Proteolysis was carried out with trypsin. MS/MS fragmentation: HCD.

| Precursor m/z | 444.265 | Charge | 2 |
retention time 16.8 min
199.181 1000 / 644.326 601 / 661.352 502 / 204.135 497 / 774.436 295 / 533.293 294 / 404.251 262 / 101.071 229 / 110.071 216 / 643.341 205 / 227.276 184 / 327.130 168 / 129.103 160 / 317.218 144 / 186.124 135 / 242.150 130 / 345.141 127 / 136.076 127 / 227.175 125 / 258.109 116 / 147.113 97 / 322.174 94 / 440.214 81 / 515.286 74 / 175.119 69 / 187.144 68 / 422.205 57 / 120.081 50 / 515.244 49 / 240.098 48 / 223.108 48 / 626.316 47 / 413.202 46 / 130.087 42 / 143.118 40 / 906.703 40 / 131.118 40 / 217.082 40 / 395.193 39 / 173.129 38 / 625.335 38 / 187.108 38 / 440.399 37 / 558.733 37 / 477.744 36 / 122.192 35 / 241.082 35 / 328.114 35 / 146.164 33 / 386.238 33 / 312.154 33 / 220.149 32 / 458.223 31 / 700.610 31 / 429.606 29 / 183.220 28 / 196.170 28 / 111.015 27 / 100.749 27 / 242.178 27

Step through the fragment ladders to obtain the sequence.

From precursor m/z 444.265 and charge 2+, the neutral mass comes to 886.515 Da.

Series: y; read from: C-terminus; start: water plus a proton (19.018):
y1 147.113: +128.095 = K
y2 204.135: +57.022 = G
y3 317.218: +113.083 = L/I
y4 404.251: +87.033 = S
y5 533.293: +129.042 = E
y6 661.352: +128.059 = Q
y7 774.436: +113.084 = L/I
Step from the final y ion to the whole peptide (MH+): 113.09 = L/I

Peptide matched to the spectrum: LLQESIGK, computed mass 886.512 Da. These steps cannot tell L from I.

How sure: firm
Labelled peaks: 101.071 = immonium Q | 129.103 = y1-H2O | 130.087 = y1-NH3 | 147.113 = y1 | 186.124 = y2-H2O | 187.108 = y2-NH3 | 199.181 = a2 | 204.135 = y2 | 217.082 = internal ES | 227.175 = b2 | 240.098 = internal QE-H2O | 242.150 = internal LQ | 258.109 = internal QE | 317.218 = y3 | 322.174 = y6-H2O²⁺ | 327.130 = internal QES-H2O | 345.141 = internal QES | 386.238 = y4-H2O | 404.251 = y4 | 458.223 = internal LQES | 515.286 = y5-H2O | 533.293 = y5 | 643.341 = y6-H2O | 644.326 = y6-NH3 | 661.352 = y6 | 774.436 = y7